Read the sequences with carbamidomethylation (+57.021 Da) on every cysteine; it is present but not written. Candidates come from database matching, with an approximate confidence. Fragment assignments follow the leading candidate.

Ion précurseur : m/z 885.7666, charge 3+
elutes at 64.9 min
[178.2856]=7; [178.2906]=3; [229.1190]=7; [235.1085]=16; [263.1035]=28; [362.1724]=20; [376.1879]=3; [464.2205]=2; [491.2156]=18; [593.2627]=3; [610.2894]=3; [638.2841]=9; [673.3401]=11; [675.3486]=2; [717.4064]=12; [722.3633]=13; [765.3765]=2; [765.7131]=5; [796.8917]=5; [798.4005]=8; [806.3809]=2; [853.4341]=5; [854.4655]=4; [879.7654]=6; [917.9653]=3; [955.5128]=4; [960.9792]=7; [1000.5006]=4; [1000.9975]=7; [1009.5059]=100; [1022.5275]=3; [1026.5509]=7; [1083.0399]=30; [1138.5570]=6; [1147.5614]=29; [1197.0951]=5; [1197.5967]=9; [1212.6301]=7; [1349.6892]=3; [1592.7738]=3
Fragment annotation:
* 717.4064 = y6+
* 854.4655 = y7+
* 955.5128 = y8+
* 1026.5509 = y9+
* 1212.6301 = y10+
* 1349.6892 = y11+
* 675.3486 = y11++
* 1592.7738 = y13+
* 796.8917 = y13++
* 853.4341 = y14++
* 960.9792 = y16++
* 1009.5059 = y17++
* 1083.0399 = y18++
* 1147.5614 = y19++
* 765.3765 = y19+++
* 1197.0951 = y20++
* 798.4005 = y20+++
* 263.1035 = b2+
* 362.1724 = b3+
* 491.2156 = b4+
* 638.2841 = b5+
* 1000.5006 = y17-H2O++
* 1000.9975 = y17-NH3++
* 1138.5570 = y19-H2O++
* 235.1085 = a2+
* 610.2894 = a5+
* 879.7654 = prec-H2O+++
* 229.1190 = internal-VE
* 376.1879 = internal-FVE
* 765.7131 = y19+++ isotope
* 1197.5967 = y20++ isotope
Proposed sequence: DFVEFPSQINEHWATHPQVFAR (99%)
PTMs: none
Molecular formula: C123H171N33O34
Calculated mass: 2654.2666 Da
Precursor mass error: +4.3 ppm
Share of listed intensity explained: 89%
Source protein: Dipeptidyl carboxypeptidase (dcp, P24171)

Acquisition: The specimen is from Escherichia coli. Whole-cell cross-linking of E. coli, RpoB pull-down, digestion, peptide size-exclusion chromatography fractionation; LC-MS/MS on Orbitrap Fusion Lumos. Digestion enzyme: trypsin. Setup: Orbitrap Fusion Lumos, HCD.